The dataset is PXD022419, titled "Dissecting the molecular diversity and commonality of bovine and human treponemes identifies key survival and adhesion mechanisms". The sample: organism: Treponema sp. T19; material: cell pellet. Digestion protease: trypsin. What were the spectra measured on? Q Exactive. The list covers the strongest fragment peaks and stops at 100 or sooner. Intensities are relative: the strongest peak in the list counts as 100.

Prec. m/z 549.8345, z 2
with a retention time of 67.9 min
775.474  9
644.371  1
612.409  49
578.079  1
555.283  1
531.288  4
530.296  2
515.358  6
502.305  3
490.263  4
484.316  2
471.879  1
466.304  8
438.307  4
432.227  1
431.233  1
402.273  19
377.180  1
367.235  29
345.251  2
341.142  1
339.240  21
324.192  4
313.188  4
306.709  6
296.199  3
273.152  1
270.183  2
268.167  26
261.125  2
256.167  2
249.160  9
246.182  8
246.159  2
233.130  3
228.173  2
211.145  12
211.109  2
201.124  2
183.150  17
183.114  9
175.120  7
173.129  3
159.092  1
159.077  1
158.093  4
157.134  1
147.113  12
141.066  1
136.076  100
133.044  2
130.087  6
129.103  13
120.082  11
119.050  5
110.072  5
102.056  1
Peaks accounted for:
147.113,y1
246.182,y2
345.251,y3
402.273,y4
515.358,y5
612.409,y6
306.709,y6²⁺
775.474,y7
211.109,b2
324.192,b3
129.103,y1-H2O
130.087,y1-NH3
228.173,y2-H2O
183.114,a2
296.199,a3
183.150,internal PI-CO
211.145,internal PI
233.130,internal YP-CO
256.167,internal GVV
261.125,internal YP
268.167,internal PIG
270.183,internal IGV
367.235,internal PIGV
431.233,internal YPIG
466.304,internal PIGVV
136.076,Y immonium
Match: (pyro)-QVIYPIGVVK, 99%
Formula: C54H87N11O13
Calculated mass: 1097.6485 Da
Precursor mass error: +5.4 ppm
Matched intensity: 76%
Cleavages seen: 8 of 9
From protein: Molybdate ABC transporter, periplasmic molybdate-binding protein (HMPREF9195_00632, A0AA87TFT7)
Protein positions: 219-228
Measured neutral mass: 1097.654 Da